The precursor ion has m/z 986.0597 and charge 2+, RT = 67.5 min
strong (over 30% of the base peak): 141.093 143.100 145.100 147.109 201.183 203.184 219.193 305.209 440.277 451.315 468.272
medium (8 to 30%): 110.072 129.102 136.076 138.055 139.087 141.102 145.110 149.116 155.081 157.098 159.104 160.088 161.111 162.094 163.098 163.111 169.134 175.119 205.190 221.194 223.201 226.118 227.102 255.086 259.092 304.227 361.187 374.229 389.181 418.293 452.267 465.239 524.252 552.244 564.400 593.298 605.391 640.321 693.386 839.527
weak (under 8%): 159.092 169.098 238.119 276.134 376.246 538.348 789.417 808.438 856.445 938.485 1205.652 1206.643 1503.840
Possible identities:
  (itraq8)-YPGAYYIFQIK(itraq8) - near certain
Modified residues: an iTRAQ 8-plex tag on the N-terminus and an iTRAQ 8-plex tag on K11
Calculated monoisotopic mass: 1970.1127 Da
Matched intensity: 29%
Bonds covered: 6 of 10
Observed mass: 1970.105 Da
Fragment assignments: b1 (468.272), y1 (451.315), a1 (440.277), tag ion (305.209), Imm-Y (136.076), y2 (564.400), internal PGA (226.118), internal PGAYY (552.244), y4 (839.527), internal PGAY (389.181), b4 (693.386), b5 (856.445), y10 (1503.840)

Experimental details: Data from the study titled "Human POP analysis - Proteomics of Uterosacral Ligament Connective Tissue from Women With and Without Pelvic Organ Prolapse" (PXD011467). The biological material was derived from Homo sapiens. Conditions of this sample: material: uterosacral ligament connective tissue. Cleavage enzyme: trypsin. Spectra from Q Exactive.